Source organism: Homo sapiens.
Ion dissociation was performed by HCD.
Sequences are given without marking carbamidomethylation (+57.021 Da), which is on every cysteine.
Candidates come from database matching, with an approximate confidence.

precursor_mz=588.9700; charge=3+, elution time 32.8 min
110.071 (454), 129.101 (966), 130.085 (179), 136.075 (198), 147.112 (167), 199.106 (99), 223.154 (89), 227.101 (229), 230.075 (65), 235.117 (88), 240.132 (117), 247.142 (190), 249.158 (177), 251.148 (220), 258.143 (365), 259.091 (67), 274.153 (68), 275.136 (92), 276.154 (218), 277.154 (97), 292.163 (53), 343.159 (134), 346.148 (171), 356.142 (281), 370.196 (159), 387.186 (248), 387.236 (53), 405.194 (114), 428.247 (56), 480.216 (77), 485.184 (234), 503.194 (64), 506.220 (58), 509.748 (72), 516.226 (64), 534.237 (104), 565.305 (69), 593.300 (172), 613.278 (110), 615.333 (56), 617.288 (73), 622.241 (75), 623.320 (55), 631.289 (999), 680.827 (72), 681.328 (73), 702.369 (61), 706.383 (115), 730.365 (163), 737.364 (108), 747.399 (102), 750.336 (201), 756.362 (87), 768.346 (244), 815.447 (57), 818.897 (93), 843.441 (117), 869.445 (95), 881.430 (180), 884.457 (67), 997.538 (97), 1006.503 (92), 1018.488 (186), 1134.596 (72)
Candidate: KYLDNIHLHPEEEK, highly likely, 90%
Chemical formula: C79H121N21O25; Precursor mass error: +2.2 ppm; Source protein: UBX domain-containing protein 6 (UBXN6, Q9BZV1); Protein positions: 180-193; Protein's organism: Homo sapiens; Observed mass: 1763.888 Da; Order taken from the database: D4-I6
Identified fragments: y5 = 631.289; y1-18 = 129.101; H immonium = 110.071; y2-18 = 258.143; PEE internal = 356.142; y3-18 = 387.186; y6 = 768.346; PEEE internal = 485.184; PE internal = 227.101; IH internal = 251.148; y2 = 276.154; y6-18 = 750.336; Y immonium = 136.075; y8 = 1018.488; y7 = 881.430; y1-17 = 130.085; YL-28 internal = 249.158; y1 = 147.112; b6-17 = 730.365; LDN internal = 343.159; y3 = 405.194; y5-18 = 613.278; y12^2 = 737.364; y4 = 534.237; b6 = 747.399; PE-28 internal = 199.106; b8 = 997.538; YL internal = 277.154; y13^2 = 818.897; b2-17 = 275.136; IH-28 internal = 223.154; HP internal = 235.117; DNIH internal = 480.216; y11^2 M+1 = 681.328; b5-17 = 617.288; y8^2 = 509.748; b9 = 1134.596; y11^2 = 680.827; b2-18 = 274.153; b7 = 884.457; EE internal = 259.091; DN internal = 230.075; y4-18 = 516.226; YLDN internal = 506.220; b3-18 = 387.236; b2 = 292.163